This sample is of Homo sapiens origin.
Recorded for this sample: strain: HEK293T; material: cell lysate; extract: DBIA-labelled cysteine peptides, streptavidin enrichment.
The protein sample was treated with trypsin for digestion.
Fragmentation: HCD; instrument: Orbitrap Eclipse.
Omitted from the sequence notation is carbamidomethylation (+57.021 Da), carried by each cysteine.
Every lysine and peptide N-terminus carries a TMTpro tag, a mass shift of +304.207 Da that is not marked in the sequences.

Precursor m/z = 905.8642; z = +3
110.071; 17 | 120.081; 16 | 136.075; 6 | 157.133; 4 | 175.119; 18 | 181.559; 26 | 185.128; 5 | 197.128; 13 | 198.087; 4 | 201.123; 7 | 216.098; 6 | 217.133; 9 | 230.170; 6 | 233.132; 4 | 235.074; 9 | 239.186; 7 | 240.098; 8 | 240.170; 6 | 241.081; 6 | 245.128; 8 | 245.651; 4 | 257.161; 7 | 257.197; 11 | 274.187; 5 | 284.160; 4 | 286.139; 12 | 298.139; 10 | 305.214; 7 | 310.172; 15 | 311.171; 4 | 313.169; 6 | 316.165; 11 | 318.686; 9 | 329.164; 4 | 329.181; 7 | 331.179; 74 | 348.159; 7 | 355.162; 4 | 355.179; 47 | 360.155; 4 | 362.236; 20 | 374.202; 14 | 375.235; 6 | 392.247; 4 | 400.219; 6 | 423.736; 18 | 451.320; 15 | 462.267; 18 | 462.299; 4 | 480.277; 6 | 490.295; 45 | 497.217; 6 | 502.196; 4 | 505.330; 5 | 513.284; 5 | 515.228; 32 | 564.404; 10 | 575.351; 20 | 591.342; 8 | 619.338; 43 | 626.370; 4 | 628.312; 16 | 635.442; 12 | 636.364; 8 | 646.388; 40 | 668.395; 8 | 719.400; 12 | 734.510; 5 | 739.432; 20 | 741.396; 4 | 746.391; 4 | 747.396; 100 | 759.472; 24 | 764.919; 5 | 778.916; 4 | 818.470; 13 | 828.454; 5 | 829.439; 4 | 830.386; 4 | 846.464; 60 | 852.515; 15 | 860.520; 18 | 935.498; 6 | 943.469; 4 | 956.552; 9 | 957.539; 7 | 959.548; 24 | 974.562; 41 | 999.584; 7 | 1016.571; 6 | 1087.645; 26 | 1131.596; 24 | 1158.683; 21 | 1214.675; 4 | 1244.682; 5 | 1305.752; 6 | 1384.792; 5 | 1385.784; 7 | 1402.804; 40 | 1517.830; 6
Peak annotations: 451.320: y1 +K; 564.404: y2 +L; 635.442: y3 +A; 734.510: y4 +V; 392.247: b1 +S; 505.330: b2 +L; 668.395: b3 +Y; 739.432: b4 +A; 852.515: b5 +L; 999.584: b6 +F; 1214.675: b8 +SQ; 110.071: imm H; 120.081: imm F; 136.075: imm Y; 305.214: intact tag
Peptide call: SLYALFSQFGHVVDIVALK
Estimated confidence: 0.90
Also possible: none found
Elemental formula: C117[13C]14H205N25[15N]4O32
Precursor mass error: +1.9 ppm
Share of listed intensity explained: 11%
Bond coverage: 11 of 18
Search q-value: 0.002
Source protein: U2 small nuclear ribonucleoprotein B'' (SNRPB2, P08579)
Residues: 26-44
Protein's organism: Homo sapiens
Precursor neutral mass: 2714.571 Da
Stretches of unproven order: S7-Q8, F9-I15